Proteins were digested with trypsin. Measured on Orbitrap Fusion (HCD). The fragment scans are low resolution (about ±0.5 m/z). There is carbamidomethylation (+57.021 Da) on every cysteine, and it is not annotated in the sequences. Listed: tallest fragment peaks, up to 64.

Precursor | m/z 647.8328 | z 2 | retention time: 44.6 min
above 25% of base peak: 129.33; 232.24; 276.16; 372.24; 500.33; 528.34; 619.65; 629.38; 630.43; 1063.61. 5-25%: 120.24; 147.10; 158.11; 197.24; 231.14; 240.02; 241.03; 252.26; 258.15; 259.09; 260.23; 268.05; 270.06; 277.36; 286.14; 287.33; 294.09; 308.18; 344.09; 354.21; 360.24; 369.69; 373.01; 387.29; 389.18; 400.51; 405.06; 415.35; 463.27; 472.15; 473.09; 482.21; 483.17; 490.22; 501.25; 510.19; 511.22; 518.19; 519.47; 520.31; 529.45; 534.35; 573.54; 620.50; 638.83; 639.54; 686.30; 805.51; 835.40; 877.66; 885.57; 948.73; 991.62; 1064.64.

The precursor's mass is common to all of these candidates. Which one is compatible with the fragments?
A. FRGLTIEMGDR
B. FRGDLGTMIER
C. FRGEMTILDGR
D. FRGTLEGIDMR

C; FRGEMTILDGR. In terms of matched b and y ions, the counts are 3 for A, 1 for B, 9 for C and 3 for D.

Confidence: near certain, 98%
Ions assigned: y1-17 (158.11); y2 (232.24); a2 (276.16); b2-18 (286.14); b2-17 or y5^2 (287.33); b3-17 (344.09); b4-18 (472.15); b4 (490.22); y5 (573.54); precursor-18^2 (638.83); y7 (805.51); b7 (835.40); b8 (948.73); y9 (991.62); b9 (1063.61); b9 13C (1064.64)